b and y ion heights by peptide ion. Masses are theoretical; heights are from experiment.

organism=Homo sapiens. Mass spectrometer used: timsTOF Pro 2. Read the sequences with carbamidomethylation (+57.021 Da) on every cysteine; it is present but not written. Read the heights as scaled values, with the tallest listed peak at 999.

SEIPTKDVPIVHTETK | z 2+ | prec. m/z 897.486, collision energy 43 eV
478.25	999	y(4)
615.31	971	y(5)
771.39	575	b(7)
827.46	679	y(7)
870.46	584	b(8)
924.51	707	y(8)
1266.71	707	y(11)

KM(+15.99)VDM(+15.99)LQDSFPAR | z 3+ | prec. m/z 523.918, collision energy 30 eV
276.14	290	b(2)
343.21	510	y(3)
439.71	859	b(7)^2
490.23	881	b(4)
490.28	978	y(4)
577.31	403	y(5)
637.27	516	b(5)
692.34	999	y(6)
750.35	719	b(6)
820.39	279	y(7)
878.41	306	b(7)
933.48	161	y(8)
993.44	408	b(8)
1080.51	183	y(9)

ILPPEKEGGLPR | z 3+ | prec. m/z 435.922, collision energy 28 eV
272.17	268	y(2)
378.72	571	y(7)^2
385.26	476	y(3)
442.28	416	y(4)
443.24	719	y(8)^2
491.77	999	y(9)^2
499.30	571	y(5)
540.30	505	y(10)^2
628.34	803	y(6)
756.44	761	y(7)
885.48	511	y(8)
982.53	309	y(9)

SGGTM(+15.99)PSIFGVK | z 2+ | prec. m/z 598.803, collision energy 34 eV
303.20	385	y(3)
450.17	234	b(5)
450.27	424	y(4)
563.36	463	y(5)
650.39	352	y(6)
747.44	999	y(7)
894.40	357	b(9)
894.48	145	y(8)
995.52	190	y(9)
1109.57	374	y(11)

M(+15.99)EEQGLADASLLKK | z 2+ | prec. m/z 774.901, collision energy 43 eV
277.09	999	b(2)
501.38	524	y(4)
588.41	250	y(5)
591.21	575	b(5)
659.45	949	y(6)
704.29	325	b(6)
774.47	637	y(7)
845.51	599	y(8)
958.59	300	y(9)
1015.61	225	y(10)
1143.67	849	y(11)
1161.51	737	b(11)
1272.72	350	y(12)

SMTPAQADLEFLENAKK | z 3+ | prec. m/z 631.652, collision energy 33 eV
320.13	658	b(3)
425.25	817	y(7)^2
460.29	729	y(4)
546.31	619	y(9)^2
589.33	626	y(5)
603.82	626	y(10)^2
639.34	500	y(11)^2
687.31	848	b(7)
702.41	999	y(6)
703.37	753	y(12)^2
738.89	833	y(13)^2
787.41	967	y(14)^2
837.94	809	y(15)^2
849.48	856	y(7)
978.53	912	y(8)
1091.61	833	y(9)
1206.64	484	y(10)
1277.67	293	y(11)
1405.73	278	y(12)

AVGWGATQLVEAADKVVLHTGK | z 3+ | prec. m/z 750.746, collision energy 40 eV
442.24	583	y(4)
471.24	687	b(5)
555.32	489	y(5)
740.43	853	y(14)^2
771.38	510	b(8)
854.98	531	y(16)^2
919.01	999	y(18)^2
973.53	187	b(19)^2
1012.05	520	y(19)^2
1040.56	416	y(20)^2

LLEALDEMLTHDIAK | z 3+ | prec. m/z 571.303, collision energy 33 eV
331.23	240	y(3)
427.26	282	b(4)
446.26	347	y(4)
529.27	97	y(9)^2
583.32	245	y(5)
586.78	148	y(10)^2
643.33	999	y(11)^2
678.85	324	y(12)^2
684.37	328	y(6)
691.34	546	b(12)^2
743.37	361	y(13)^2
783.40	231	b(14)^2
784.41	490	b(7)
797.45	939	y(7)
799.91	481	y(14)^2
915.45	236	b(8)
928.49	384	y(8)
1057.53	287	y(9)
1172.56	550	y(10)
1285.65	240	y(11)
1356.68	194	y(12)

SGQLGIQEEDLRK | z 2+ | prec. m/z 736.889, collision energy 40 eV
273.12	209	b(3)
303.21	565	y(2)
386.20	504	b(4)
416.30	860	y(3)
443.22	678	b(5)
531.32	530	y(4)
556.31	669	b(6)
660.37	400	y(5)
684.37	321	b(7)
789.41	426	y(6)
917.47	400	y(7)
942.45	321	b(9)
1030.55	599	y(8)
1087.57	999	y(9)
1200.66	156	y(10)
1326.66	295	b(12)

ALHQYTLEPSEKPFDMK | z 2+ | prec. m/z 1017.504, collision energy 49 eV
322.19	920	b(3)
393.18	682	y(3)
450.25	999	b(4)
613.31	692	b(5)
637.30	791	y(5)
714.36	455	b(6)
765.40	583	y(6)
827.44	386	b(7)
894.44	603	y(7)
956.48	336	b(8)
1053.54	218	b(9)
1078.52	574	y(9)
1207.57	554	y(10)
1269.61	376	b(11)
1397.71	791	b(12)
1421.70	415	y(12)
1584.76	465	y(13)

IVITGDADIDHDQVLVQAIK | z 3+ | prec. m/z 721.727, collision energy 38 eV
260.20	272	y(2)
326.24	691	b(3)
331.23	334	y(3)
427.29	290	b(4)
459.29	214	y(4)
558.36	201	y(5)
599.34	45	b(6)
633.30	178	b(12)^2
670.38	455	b(7)
689.89	473	y(12)^2
746.87	562	b(14)^2
747.40	277	y(13)^2
770.51	433	y(7)
782.92	415	y(14)^2
840.43	170	y(15)^2
868.94	419	y(16)^2
898.57	205	y(8)
919.47	616	y(17)^2
976.01	999	y(18)^2
1013.60	259	y(9)
1025.54	317	y(19)^2
1150.57	85	b(11)
1150.66	401	y(10)
1265.68	107	y(11)
1492.73	250	b(14)
1493.80	201	y(13)

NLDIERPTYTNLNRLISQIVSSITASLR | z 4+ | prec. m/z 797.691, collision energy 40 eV
375.24	880	y(3)
446.27	678	y(4)
741.39	806	b(6)
744.44	82	y(14)^2
747.44	174	y(7)
834.47	632	y(8)
933.54	999	y(9)
1007.54	742	b(17)^2
1046.62	431	y(10)
1071.57	935	b(18)^2
1128.11	687	b(19)^2